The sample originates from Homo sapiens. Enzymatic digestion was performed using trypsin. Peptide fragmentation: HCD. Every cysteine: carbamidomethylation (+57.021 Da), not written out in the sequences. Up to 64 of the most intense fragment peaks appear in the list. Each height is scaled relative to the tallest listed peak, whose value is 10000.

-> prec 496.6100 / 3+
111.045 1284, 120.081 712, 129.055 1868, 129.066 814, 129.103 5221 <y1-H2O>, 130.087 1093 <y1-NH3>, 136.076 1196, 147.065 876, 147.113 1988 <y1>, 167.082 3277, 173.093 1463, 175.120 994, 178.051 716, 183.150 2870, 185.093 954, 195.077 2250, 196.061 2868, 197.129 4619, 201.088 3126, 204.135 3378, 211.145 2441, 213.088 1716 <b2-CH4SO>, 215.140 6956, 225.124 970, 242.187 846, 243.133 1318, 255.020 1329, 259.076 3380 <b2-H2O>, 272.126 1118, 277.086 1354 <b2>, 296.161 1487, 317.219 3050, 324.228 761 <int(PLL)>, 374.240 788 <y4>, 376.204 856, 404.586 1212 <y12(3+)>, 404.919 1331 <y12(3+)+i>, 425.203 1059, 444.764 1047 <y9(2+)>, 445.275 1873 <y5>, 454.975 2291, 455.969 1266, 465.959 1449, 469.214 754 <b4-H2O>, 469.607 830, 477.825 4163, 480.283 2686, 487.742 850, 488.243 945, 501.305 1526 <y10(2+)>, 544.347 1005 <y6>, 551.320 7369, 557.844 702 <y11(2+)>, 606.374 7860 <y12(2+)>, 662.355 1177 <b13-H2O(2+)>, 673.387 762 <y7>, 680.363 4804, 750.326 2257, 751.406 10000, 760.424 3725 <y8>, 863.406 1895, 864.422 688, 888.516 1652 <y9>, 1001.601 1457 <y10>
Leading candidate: EM[Oxidation]PLLKSEVAAGVK
Conf.: confident
Mods: oxidation on M2 | Theoretical neutral mass: 1486.8065 Da | Error: +1.1 ppm | Explained intensity: 31% | Bond coverage: 10 of 13 | Source protein: Exosome complex component 10 (EXOSC10, Q01780) | Organism: Homo sapiens